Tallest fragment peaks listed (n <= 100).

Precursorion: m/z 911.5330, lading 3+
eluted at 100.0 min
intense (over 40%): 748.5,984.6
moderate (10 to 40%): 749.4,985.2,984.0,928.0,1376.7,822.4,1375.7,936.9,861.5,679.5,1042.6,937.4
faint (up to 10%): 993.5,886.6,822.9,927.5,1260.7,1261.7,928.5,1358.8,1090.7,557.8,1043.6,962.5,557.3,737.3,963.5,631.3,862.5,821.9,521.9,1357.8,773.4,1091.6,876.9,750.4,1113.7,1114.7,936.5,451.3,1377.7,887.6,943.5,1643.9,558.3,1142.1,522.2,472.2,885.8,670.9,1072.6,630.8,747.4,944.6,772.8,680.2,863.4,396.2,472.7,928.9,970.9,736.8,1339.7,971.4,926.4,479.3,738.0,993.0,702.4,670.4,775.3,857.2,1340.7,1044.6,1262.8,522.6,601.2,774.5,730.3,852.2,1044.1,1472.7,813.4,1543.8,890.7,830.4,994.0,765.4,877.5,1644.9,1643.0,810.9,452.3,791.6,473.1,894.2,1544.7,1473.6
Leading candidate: (tmtpro)-LNVAALGVAFDPAVQTLPEAK(tmtpro) (confidence 99%)
Formula: C113[13C]14H208N26[15N]4O35
Calculated monoisotopic mass: 2731.5769 Da
Precursor mass error: +0.1 ppm
Cleavages seen: 13 of 20
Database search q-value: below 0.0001
Species: Streptomyces formicae
Residues the ladder does not order: L1-A5, F10-D11, P12-A13, P18-E19
Assignments: 451.3 -> y1 | 522.2 -> y2 | 748.5 -> y4 | 861.5 -> y5 | 962.5 -> y6 | 1090.7 -> y7 | 773.4 -> b5 | 886.6 -> b6 | 943.5 -> b7 | 1042.6 -> b8 | 1113.7 -> b9 | 1375.7 -> b11 | 1543.8 -> b13 | 1643.0 -> b14 | 822.4 -> b14 2+ | 936.9 -> b16 2+ | 993.5 -> b17 2+ | 1072.6 -> y7-H2O | 927.5 -> b16-H2O 2+ | 984.6 -> b17-H2O 2+ | 679.5 -> y10 2+ or b11-H2O 2+ | 1260.7 -> y9 or b10 | 452.3 -> y1 isotope | 749.4 -> y4 isotope | 774.5 -> b5 isotope | 862.5 -> y5 isotope | 887.6 -> b6 isotope | 1043.6 -> b8 isotope | 1091.6 -> y7 isotope | 1544.7 -> b13 isotope

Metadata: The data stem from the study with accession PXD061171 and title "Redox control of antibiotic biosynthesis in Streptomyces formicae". Derived from Streptomyces formicae. Sample conditions: material: whole-cell biomass; medium: SFM agar; time: 5 days growth. Proteolysis: trypsin. Spectra were recorded on Orbitrap Eclipse using CID fragmentation. The fragment scans are low resolution (about ±0.5 m/z).